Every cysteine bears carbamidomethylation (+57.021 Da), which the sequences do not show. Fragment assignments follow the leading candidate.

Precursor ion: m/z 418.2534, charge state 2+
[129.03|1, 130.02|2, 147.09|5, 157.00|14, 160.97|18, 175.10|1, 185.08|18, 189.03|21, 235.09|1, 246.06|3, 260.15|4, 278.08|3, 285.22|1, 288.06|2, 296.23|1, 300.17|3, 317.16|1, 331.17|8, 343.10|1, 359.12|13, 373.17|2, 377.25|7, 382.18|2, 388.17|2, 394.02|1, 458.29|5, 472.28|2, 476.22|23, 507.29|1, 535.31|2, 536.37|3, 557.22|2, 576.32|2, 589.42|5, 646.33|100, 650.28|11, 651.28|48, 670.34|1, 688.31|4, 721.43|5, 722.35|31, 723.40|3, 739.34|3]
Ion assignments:
* 651.28 = y5
* 722.35 = y6
* 185.08 = b2
* 157.00 = a2
* 147.09 = y1
* 260.15 = y2
* 723.40 = y6 iso1
* 536.37 = y4
* 300.17 = b3
* 576.32 = b5
Interpretation: IADYLIK
Conf.: 99%
Alternatives: none
PTMs: none
Elemental formula: C40H66N8O11
Mass error: +8.5 ppm
Matched intensity: 34%
Bonds covered: 5 of 6
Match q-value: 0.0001
Neutral mass: 834.492 Da
Residues whose order the peaks leave open: Y4-L5

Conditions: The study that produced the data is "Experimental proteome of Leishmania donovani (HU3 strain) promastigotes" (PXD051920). Sample from Leishmania donovani. Sample details: strain: HU3; material: promastigote cells; time: mid-logarithmic growth phase; medium: RPMI with 10% fetal bovine serum and hemin. The protein sample was treated with trypsin for digestion. The mass spectrometer was LTQ Orbitrap Velos. Fragments were measured at unit resolution, so match them within 0.5 m/z.